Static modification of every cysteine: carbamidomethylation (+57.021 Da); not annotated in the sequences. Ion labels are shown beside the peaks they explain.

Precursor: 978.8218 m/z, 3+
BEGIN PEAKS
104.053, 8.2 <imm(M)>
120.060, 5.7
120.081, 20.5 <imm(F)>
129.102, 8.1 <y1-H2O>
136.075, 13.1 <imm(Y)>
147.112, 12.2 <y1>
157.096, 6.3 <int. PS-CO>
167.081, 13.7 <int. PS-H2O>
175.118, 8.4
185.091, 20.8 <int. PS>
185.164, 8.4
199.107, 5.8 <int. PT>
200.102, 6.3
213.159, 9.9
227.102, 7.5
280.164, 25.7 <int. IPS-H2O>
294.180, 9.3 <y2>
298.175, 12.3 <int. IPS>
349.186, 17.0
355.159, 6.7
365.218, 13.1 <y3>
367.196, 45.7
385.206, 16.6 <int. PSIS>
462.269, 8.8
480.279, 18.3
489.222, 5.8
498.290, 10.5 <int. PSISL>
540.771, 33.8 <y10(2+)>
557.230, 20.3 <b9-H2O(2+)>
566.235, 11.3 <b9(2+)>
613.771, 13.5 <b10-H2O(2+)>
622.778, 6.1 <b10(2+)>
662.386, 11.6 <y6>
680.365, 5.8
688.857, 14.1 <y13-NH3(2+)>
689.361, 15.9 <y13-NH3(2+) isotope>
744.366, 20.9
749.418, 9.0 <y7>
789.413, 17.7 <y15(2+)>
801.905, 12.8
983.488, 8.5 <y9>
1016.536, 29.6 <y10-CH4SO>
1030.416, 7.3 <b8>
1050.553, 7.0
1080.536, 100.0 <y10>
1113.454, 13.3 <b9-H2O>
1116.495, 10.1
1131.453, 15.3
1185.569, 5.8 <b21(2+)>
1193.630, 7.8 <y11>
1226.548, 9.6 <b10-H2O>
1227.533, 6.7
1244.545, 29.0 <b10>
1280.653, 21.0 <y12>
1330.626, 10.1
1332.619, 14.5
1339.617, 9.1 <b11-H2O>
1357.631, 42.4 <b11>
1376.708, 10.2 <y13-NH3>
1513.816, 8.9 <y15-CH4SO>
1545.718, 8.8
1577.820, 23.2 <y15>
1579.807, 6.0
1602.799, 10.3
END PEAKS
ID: YAYKDEEMTLIPSISLPSM(ox)SPTVAFK [0.99]
Formula: C133H208N28O42S2
Theoretical neutral mass: 2933.4442 Da
Mass error: -0.2 ppm
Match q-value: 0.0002
From protein: Uncharacterized protein (AXG93_638s1410, A0A176W6R4)
Position in protein: 232-257
Protein's organism: Marchantia polymorpha
Observed mass: 2933.444 Da

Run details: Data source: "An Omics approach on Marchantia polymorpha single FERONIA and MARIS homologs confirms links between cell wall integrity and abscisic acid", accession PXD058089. Sample from Marchantia polymorpha. Experimental condition: run type: fraction series; material: thallus with rhizoids; pooled conditions: Tak-1, Tak-2, Mpfer-1, Mpmri-1; extract: strong cation exchange fractionation; fraction: SCX fraction 8. Proteolysis was carried out with trypsin. Spectra were acquired by HCD fragmentation; the instrument was Q Exactive Plus.